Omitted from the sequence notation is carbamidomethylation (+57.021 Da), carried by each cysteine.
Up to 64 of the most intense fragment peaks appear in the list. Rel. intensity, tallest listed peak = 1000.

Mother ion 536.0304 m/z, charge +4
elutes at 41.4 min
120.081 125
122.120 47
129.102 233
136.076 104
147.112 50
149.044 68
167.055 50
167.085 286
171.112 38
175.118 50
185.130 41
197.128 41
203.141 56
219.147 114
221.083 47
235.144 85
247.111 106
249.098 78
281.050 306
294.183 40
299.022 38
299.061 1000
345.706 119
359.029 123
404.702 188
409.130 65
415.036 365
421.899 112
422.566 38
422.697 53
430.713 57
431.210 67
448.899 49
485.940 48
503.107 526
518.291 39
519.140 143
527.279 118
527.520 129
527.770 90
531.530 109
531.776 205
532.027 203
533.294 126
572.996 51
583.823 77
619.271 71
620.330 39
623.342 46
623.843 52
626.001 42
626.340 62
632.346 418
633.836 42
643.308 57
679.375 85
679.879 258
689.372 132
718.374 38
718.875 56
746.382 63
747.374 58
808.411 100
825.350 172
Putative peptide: QHCPLKNPTFLDYVRPR
Est. probability: 90%
PTMs: only the fixed ones | Elemental formula: C96H149N29O25S | Cleavages seen: 7 of 16 | Organism: Homo sapiens | Measured neutral mass: 2140.092 Da | Order not shown by the fragments: Q1-H2, C3-K6, F10-D12, Y13-P16
Annotated peaks: Imm-F = 120.081, Imm-Y = 136.076, y1 = 175.118, b2-NH3 = 249.098, y5^2+ = 345.706, b3-NH3 = 409.130, y10^3+ = 421.899, b7-H2O^2+ = 430.713, b7-NH3^2+ = 431.210, precursor-H2O^4+ = 531.530, precursor-NH3^4+ = 531.776, precursor-NH3^4+ M+1 = 532.027, y8^2+ = 533.294, y9^2+ = 583.823, b5-NH3 = 619.271, y10-H2O^2+ = 623.342, y10-H2O^2+ M+1 = 623.843, y15^3+ = 626.001, y15^3+ M+1 = 626.340, y10^2+ = 632.346, y11^2+ = 689.372, b6-H2O = 746.382

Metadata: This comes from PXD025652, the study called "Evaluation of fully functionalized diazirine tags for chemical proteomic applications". Species sampled: Homo sapiens. enzyme=trypsin. Acquired on Orbitrap Fusion Lumos with HCD.